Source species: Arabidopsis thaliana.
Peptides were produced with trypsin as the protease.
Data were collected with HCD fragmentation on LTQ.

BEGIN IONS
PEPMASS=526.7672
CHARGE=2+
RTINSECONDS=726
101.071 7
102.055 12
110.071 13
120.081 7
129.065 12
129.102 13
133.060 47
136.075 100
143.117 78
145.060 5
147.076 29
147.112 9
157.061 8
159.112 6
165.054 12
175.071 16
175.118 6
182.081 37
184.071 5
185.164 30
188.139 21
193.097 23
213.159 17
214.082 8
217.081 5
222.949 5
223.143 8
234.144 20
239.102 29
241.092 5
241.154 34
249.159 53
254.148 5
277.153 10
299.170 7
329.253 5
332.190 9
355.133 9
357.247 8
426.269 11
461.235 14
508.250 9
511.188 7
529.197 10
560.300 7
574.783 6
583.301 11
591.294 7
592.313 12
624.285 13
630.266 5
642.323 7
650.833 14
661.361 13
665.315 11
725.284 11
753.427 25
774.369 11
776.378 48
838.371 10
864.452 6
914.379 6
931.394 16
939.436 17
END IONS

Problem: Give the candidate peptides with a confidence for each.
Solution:
#1 IYDTVENAK | 99%

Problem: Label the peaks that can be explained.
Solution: 147.11 y1, 332.19 y3, 461.24 y4, 560.30 y5, 661.36 y6, 776.38 y7, 939.44 y8, 277.15 b2, 129.10 y1-H2O, 249.16 a2, 102.06 imm. E, 136.08 imm. Y